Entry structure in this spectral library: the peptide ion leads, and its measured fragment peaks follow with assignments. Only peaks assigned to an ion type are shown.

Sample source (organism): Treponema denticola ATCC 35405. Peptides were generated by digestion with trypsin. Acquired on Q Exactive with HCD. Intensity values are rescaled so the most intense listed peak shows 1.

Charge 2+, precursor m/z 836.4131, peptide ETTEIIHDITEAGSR
158.092 : 0.070 y1-NH3+
175.120 : 0.278 y1+
203.103 : 0.087 a2+
213.087 : 0.216 b2-H2O+
231.098 : 0.369 b2+
243.135 : 0.076 internal EI
245.126 : 0.034 y2-NH3+
251.150 : 0.086 internal IH
253.094 : 0.135 internal HD
262.151 : 0.038 y2+
314.134 : 0.277 b3-H2O+
319.172 : 0.038 y3+
332.145 : 0.092 b3+
344.182 : 0.137 internal TEI
366.178 : 0.126 internal IHD
373.183 : 0.028 y4-NH3+
390.209 : 0.305 y4+
433.192 : 0.038 a4+
443.177 : 0.284 b4-H2O+
445.227 : 0.029 internal TTEI
461.188 : 0.258 b4+
493.237 : 0.288 y9++
519.253 : 0.071 y5+
546.279 : 0.062 a5+
549.781 : 0.072 y10++
556.261 : 0.071 b5-H2O+
574.271 : 0.107 b5+
620.302 : 0.207 y6+
733.384 : 0.488 y7+
827.409 : 0.027 precursor-H2O++
848.411 : 0.603 y8+
939.441 : 0.035 b8+
968.447 : 0.027 y9-NH3+
985.470 : 1.000 y9+
1080.541 : 0.030 y10-H2O+
1098.555 : 0.615 y10+
1211.637 : 0.162 y11+
1340.683 : 0.096 y12+
1441.734 : 0.035 y13+
ID confidence: almost certain, 99%

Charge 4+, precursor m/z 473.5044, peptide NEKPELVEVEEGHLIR
158.091 : 0.109 y1-NH3+
175.119 : 1.000 y1+
216.098 : 0.158 a2+
244.093 : 0.167 b2+
269.677 : 0.209 y4++
288.203 : 0.425 y2+
298.188 : 0.205 y5++
308.171 : 0.144 internal GHL
340.187 : 0.456 internal PEL
353.704 : 0.166 y6-H2O++
355.162 : 0.216 b3-NH3+
401.287 : 0.534 y3+
418.225 : 0.529 y7-H2O++
427.229 : 0.139 y7++
476.766 : 0.190 y8++
532.281 : 0.208 y9-H2O++
538.349 : 0.207 y4+
595.369 : 0.785 y5+
598.283 : 0.268 b5+
711.370 : 0.283 b6+
724.411 : 0.707 y6+
835.439 : 0.187 y7-H2O+
853.453 : 0.858 y7+
952.524 : 0.194 y8+
1081.575 : 0.112 y9+
ID confidence: almost certain, 99%